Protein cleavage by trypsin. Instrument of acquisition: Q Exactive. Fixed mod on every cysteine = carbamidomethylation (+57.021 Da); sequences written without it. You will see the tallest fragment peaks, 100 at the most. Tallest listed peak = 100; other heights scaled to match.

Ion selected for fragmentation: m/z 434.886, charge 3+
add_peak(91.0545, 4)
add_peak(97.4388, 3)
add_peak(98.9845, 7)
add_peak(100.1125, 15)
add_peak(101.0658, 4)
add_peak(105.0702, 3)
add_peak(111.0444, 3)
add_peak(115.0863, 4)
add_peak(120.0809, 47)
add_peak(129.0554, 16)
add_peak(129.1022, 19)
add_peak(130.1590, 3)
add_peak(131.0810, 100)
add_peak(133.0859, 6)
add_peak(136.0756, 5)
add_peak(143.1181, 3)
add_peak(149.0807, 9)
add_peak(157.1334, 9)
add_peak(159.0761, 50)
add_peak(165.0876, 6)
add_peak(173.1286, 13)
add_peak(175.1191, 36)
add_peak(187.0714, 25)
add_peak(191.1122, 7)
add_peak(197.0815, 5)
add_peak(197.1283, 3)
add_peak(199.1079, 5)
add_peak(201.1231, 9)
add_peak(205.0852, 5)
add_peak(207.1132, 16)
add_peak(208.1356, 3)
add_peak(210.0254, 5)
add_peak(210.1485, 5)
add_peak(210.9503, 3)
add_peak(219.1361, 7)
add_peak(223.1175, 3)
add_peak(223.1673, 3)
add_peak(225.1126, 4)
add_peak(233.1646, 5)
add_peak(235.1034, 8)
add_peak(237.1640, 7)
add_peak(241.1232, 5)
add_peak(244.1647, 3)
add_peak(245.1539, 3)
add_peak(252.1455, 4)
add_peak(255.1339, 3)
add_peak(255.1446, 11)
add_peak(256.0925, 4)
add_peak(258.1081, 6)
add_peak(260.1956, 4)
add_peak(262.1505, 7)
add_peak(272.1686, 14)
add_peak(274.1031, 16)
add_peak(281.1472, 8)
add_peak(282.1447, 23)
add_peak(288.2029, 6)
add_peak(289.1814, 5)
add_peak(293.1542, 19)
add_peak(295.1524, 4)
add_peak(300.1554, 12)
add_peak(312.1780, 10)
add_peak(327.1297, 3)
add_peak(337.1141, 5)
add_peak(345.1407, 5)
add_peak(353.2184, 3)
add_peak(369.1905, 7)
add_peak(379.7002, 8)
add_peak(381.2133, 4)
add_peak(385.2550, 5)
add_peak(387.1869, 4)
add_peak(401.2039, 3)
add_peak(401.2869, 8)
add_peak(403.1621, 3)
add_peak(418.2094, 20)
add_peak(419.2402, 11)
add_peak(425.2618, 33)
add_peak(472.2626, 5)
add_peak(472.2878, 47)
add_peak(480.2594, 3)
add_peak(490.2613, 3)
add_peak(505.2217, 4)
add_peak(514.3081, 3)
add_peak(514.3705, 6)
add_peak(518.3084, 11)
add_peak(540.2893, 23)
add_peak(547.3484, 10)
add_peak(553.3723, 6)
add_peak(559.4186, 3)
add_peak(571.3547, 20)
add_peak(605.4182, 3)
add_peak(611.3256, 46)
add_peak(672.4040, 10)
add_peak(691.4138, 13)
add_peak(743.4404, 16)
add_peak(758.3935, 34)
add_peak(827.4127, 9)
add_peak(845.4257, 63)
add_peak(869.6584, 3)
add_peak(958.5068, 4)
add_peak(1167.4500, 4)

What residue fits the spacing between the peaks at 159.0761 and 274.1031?
Difference 115.0270, in line with aspartate (D) (residue mass 115.0269).

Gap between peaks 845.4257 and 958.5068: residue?
A gap of 113.0811 fits leucine or isoleucine (L/I), residue mass 113.0841.

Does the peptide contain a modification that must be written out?
No, there is none to report.

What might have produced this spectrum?
  SADALSFADLHR | firm, 99%

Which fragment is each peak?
[(131.0810, "a2"), (845.4257, "y7"), (159.0761, "b2"), (120.0809, "immonium F"), (611.3256, "y5"), (175.1191, "y1"), (758.3935, "y6"), (425.2618, "y3"), (187.0714, "int(AD)"), (540.2893, "y4"), (274.1031, "b3"), (173.1286, "int(LS-CO)"), (300.1554, "int(DAL)"), (312.1780, "y2"), (827.4127, "y7-H2O"), (201.1231, "int(LS)"), (379.7002, "y6++"), (258.1081, "int(ADA)"), (345.1407, "b4"), (295.1524, "y2-NH3"), (387.1869, "int(DALS)"), (958.5068, "y8"), (256.0925, "b3-H2O"), (327.1297, "b4-H2O")]

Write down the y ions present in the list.
y1, y2, y3, y4, y5, y6, y7 and y8.